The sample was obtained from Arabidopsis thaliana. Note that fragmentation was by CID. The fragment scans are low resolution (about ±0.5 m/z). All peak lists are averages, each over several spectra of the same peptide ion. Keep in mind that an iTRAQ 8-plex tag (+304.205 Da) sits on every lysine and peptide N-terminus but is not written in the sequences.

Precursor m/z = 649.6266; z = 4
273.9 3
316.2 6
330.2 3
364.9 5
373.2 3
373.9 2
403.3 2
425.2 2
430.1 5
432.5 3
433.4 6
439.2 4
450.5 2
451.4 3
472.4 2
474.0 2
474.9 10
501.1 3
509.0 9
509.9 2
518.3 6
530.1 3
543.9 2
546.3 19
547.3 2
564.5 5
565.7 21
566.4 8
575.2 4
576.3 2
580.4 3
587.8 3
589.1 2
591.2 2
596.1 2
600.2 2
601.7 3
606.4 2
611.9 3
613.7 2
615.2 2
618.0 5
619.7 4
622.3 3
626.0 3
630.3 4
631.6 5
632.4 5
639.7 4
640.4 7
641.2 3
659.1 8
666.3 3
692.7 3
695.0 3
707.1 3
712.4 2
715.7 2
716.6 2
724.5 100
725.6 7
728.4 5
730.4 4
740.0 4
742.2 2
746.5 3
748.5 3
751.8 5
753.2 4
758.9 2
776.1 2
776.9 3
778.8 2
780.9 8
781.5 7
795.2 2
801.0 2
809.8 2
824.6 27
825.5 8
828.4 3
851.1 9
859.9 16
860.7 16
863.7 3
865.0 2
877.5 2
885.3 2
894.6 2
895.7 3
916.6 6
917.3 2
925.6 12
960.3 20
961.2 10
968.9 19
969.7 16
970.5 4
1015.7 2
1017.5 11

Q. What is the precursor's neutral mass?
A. It comes to 2594.477 Da, via (m/z − 1.00728) × 4.

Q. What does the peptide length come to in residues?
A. 20 residues.

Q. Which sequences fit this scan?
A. QLISMASLPTLLQEEVLHLR
Conf.: 0.99

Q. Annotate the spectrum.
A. y3 425.2, b6++ 474.9, b2 546.3, b2 isotope 547.3, y12++ 724.5, b4 746.5, y14++ 824.6, b13++ or y15-H2O++ 851.1, y15++ 859.9, y16++ 925.6, y17-H2O++ or y17-NH3++ 960.3, y17++ 968.9, b7-H2O 1017.5